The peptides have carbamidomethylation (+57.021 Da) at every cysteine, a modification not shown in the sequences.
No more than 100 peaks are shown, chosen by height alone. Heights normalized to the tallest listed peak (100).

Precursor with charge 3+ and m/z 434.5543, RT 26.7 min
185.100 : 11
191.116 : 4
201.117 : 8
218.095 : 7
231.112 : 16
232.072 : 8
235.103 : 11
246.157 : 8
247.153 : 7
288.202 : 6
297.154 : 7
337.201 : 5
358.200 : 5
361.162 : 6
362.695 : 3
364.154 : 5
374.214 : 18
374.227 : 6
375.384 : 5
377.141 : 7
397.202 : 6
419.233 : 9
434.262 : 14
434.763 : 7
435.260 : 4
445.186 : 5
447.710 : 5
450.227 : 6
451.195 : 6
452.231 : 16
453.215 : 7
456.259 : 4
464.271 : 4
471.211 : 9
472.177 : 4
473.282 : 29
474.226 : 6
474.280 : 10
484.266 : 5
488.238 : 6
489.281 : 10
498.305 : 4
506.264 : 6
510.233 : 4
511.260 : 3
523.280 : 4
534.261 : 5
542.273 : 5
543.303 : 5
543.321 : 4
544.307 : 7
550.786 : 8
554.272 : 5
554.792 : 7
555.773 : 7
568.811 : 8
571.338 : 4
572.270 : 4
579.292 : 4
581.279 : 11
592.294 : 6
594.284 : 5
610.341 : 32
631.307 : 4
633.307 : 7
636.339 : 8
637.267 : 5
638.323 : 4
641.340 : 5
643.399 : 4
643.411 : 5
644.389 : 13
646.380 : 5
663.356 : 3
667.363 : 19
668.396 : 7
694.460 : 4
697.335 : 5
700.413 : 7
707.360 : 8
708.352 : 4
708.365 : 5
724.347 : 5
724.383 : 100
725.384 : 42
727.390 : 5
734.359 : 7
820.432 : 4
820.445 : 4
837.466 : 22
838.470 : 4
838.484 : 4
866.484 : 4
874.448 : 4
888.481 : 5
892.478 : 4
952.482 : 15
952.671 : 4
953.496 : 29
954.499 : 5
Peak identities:
246.157  y2+ +AR
374.214  y3+ +Q
473.282  y4+ +V
610.341  y5+ +H
667.363  y6+ +G
724.383  y7+ +G
362.695  y7++
837.466  y8+ +L
419.233  y8++
456.259  y4-NH3+
707.360  y7-NH3+
820.445  y8-NH3+
592.294  y11-NH3++
708.365  y7-NH3+ M+1
725.384  y7+ M+1
838.470  y8+ M+1
Assignment: TTFDLGGHVQAR (99%)
Calculated monoisotopic mass: 1300.6524 Da
Mass error: -8.7 ppm
Backbone bonds with an ion: 7 of 11
Protein match: Small COPII coat GTPase SAR1B (SAR1B, Q9Y6B6)
Position in protein: 72-83
Protein's organism: Homo sapiens
Observed mass: 1300.641 Da
Peptide ends: one end was not made by the enzyme

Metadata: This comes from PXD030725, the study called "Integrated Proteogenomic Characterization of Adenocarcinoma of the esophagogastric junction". The sample was taken from Homo sapiens. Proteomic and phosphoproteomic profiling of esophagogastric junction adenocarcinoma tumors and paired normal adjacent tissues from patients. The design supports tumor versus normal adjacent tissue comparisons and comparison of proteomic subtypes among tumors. Sample details: material: esophagogastric junction tissue. enzyme=trypsin. Tandem mass spectra were obtained on autoflex.